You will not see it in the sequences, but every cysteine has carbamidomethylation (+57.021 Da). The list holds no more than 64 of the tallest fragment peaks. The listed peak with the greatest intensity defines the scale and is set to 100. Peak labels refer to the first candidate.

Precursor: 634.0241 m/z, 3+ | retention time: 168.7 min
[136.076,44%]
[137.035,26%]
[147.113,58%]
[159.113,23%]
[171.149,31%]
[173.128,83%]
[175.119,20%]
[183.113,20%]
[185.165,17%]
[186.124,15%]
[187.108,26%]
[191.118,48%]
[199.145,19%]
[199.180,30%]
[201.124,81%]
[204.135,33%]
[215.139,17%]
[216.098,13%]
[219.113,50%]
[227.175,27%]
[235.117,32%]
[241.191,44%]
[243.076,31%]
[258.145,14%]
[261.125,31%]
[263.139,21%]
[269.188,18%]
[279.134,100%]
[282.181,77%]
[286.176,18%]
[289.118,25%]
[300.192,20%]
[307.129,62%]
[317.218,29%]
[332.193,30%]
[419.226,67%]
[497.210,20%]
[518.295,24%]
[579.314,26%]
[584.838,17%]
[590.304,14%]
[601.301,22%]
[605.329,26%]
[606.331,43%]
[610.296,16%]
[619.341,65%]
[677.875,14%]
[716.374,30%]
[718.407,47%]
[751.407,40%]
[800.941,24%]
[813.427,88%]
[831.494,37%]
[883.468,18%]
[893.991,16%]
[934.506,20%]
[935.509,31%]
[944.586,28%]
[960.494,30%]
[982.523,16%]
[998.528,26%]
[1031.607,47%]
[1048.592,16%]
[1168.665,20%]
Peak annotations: y1 +K at 147.11 | y3 +GQ at 332.19 | y4 +S at 419.23 | y5 +V at 518.30 | y6 +T at 619.34 | y7 +V at 718.41 | y8 +L at 831.49 | y9 +L at 944.59 | y10 +S at 1031.61 | y11 +H at 1168.67 | y11²⁺ at 584.84 | y13²⁺ +GE at 677.88 | y14²⁺ +F at 751.41 | y15²⁺ +V at 800.94 | y17²⁺ +SV at 893.99 | b2 +LS at 201.12 | b3 +V at 300.19 | y2-NH3 at 258.15 | b2-H2O at 183.11 | b3-H2O at 282.18 | a2 at 173.13 | int. SVV at 286.18
What it could be:
1) LSVVFGEHSLLVTVSGQK (0.99)
Modified residues: none
Theoretical neutral mass: 1899.0466 Da
Error: +2.1 ppm
Intensity explained: 40%
Source protein: Ragulator complex protein LAMTOR4 (LAMTOR4, A0A674HNY1)
Residues: 66-83

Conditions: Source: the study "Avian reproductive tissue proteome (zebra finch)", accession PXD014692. Taxon: Taeniopygia guttata. Experimental condition: run type: fraction series; extract: RIPA buffer protein extract, SDS-PAGE in-gel tryptic digest. The peptides come from proteins digested with trypsin. Note that the data were acquired on Q Exactive with HCD fragmentation.